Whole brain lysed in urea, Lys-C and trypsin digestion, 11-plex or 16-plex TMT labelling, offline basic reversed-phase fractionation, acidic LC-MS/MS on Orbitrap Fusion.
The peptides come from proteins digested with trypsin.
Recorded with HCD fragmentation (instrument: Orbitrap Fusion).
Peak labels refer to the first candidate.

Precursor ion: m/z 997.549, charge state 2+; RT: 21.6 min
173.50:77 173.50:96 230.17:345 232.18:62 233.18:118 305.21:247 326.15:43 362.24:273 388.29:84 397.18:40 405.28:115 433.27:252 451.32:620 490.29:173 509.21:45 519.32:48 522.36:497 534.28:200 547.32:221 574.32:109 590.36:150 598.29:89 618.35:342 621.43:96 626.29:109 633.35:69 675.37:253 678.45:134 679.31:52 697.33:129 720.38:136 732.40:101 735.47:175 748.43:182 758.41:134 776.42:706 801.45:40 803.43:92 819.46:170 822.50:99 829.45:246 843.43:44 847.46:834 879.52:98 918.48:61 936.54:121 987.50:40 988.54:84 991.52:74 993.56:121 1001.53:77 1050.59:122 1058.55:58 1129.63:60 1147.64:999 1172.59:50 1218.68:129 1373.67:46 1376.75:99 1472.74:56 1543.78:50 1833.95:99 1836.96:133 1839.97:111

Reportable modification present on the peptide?
Yes, the peptide bears a TMTpro tag on the N-terminus and a TMTpro tag on K19.

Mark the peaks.
451.32 is y1 | 522.36 is y2 | 621.43 is y3 | 678.45 is y4 | 735.47 is y5 | 822.50 is y6 | 879.52 is y7 | 936.54 is y8 | 993.56 is y9 | 1050.59 is y10 | 1147.64 is y11 | 574.32 is y11^2 | 1218.68 is y12 | 1376.75 is y14 | 362.24 is b1 | 433.27 is b2 | 490.29 is b3 | 547.32 is b4 | 618.35 is b5 | 675.37 is b6 | 776.42 is b7 | 847.46 is b8 | 1001.53 is b10 | 1058.55 is b11 | 1172.59 is b13 | 1373.67 is b16 | 1472.74 is b17 | 1543.78 is b18 | 1129.63 is y11-H2O | 758.41 is b7-H2O | 829.45 is b8-H2O | 405.28 is a2 | 519.32 is a4 | 590.36 is a5 | 748.43 is a7 | 819.46 is a8 | 988.54 is parent-H2O^2 | 326.15 is int(PGGGG) | 305.21 is whole tag

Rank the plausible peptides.
(tmtpro)-GAGGAGTAPGGGGSGGVAK(tmtpro)
Reliability: firm

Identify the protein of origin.
Src homology 2 domain containing F (Shf, F1M4K0), residues 31 to 49.